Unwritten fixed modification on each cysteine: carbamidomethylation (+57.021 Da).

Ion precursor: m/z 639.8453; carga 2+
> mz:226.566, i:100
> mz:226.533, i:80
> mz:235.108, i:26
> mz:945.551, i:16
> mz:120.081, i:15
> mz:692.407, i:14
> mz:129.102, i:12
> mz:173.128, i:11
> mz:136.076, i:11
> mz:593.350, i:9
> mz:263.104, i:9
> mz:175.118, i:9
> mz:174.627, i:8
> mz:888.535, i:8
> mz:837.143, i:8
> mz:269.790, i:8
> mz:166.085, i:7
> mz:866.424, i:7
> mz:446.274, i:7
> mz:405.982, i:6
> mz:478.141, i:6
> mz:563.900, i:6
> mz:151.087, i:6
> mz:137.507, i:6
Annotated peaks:
- y1, 175.118
- y4, 446.274
- y5, 593.350
- y6, 692.407
- y8, 888.535
- y9, 945.551
- b2, 263.104
- a2, 235.108
- Imm-F, 120.081
Putative peptide: DFAGPVVFLASR (confidence 0.99)
Modifications: none; Explained intensity: 28%; Bonds covered: 7 of 11; Source protein: NAD-binding protein (FOMPIDRAFT_128449, S8EAW5); Measured neutral mass: 1277.676 Da; Order not shown by the fragments: D1-F2, P5-V6, L9-S11

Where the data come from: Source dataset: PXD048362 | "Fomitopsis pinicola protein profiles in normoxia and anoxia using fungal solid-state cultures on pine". This one is from Fomitopsis pinicola. Proteins were proteolysed with trypsin. Instrument: Orbitrap Exploris 480.